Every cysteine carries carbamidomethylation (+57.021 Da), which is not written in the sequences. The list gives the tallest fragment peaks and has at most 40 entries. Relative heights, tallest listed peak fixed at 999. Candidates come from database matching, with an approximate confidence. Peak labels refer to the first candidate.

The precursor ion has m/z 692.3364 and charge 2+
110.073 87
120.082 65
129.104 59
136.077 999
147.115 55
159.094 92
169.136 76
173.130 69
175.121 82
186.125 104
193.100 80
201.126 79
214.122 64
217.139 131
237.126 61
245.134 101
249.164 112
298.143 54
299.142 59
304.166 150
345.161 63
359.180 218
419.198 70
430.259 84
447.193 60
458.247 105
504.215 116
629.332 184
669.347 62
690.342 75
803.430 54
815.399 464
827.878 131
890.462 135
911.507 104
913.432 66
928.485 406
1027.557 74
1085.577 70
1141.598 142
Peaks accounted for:
136.08  Imm-Y
159.09  Imm-W
175.12  y1
345.16  int LCA
690.34  y6
803.43  y7
890.46  y8
Likeliest peptide: SGYWSLCAAVNR (confidence 0.70) or other (confidence 0.30)
Measured neutral mass: 1382.658 Da

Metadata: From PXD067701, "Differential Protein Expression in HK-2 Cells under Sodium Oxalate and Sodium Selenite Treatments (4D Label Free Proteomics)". The sample was sourced from Homo sapiens. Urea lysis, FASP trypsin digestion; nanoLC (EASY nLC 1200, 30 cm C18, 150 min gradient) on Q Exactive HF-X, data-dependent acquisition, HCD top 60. Sample details: strain: HK-2; material: cells. Proteolytic enzyme: trypsin. Ions fragmented via HCD.